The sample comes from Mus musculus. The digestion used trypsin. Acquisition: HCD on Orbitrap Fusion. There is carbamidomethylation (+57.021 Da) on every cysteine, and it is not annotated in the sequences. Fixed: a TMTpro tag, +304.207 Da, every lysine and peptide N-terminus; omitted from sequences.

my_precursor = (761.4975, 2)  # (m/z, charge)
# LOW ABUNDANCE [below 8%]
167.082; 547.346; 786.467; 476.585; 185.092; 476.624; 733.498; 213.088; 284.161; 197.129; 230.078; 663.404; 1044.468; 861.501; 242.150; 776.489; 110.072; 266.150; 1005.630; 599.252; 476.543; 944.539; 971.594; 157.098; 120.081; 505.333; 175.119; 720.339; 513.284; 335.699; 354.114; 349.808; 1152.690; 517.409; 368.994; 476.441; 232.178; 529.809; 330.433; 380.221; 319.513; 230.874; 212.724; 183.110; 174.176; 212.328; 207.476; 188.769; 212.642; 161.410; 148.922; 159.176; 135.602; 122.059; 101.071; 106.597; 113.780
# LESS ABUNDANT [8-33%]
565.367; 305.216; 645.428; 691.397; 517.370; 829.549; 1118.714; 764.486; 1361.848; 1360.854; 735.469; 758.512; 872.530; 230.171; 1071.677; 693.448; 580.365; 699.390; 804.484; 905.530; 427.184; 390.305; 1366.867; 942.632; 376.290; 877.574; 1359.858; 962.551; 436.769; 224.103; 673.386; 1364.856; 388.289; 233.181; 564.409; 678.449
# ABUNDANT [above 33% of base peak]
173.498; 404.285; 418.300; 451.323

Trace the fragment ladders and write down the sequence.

The precursor has m/z 761.4975 and charge 2+, which gives a neutral mass of 1520.980 Da.

y series, C-terminal residue first, counted from water plus a proton (19.018):
y1 451.323: +432.305 = K(+304.21)
y2 580.365: +129.042 = E
y3 693.448: +113.083 = L/I
y4 764.486: +71.038 = A
y5 877.574: +113.088 = L/I
y6 1005.630: +128.056 = Q
y7 1118.714: +113.084 = L/I
Going from the last y ion to the whole peptide (MH+): 403.27 = V with the terminal +304.21

The b series is read from the N-terminus and starts from a proton (1.007):
b1 404.285: +403.278 = V with the terminal +304.21
b2 517.370: +113.085 = L/I
b3 645.428: +128.058 = Q
b4 758.512: +113.084 = L/I
b5 829.549: +71.037 = A
b6 942.632: +113.083 = L/I
b7 1071.677: +129.045 = E
How far from the last b ion to MH+ minus water? 432.30 = K(+304.21)

VLQLALEK, calculated mass 1520.979 Da, is the peptide that was matched. The mass differences alone cannot distinguish L from I.

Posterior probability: 99%
Fragment annotation: Q immonium = 101.071, cleaved tag = 305.216, a1 = 376.290, b1 = 404.285, y1 = 451.323, b2 = 517.370, y2 = 580.365, b3 = 645.428, y3 = 693.448, b4 = 758.512, y4 = 764.486, b5 = 829.549, y5 = 877.574, b6 = 942.632, y6 = 1005.630, b7 = 1071.677, y7 = 1118.714
Another precursor seems to contribute: IEGSITGPSVEIGTPDVDVHGLGGK, charge 4, m/z 761.42; its peaks: b2 = 547.346, y3 = 565.367, y4 = 678.449, b4 = 691.397, y5 = 735.469, b5 = 804.484, y6 = 872.530, b6 = 905.530, b7 = 962.551, y7 = 971.594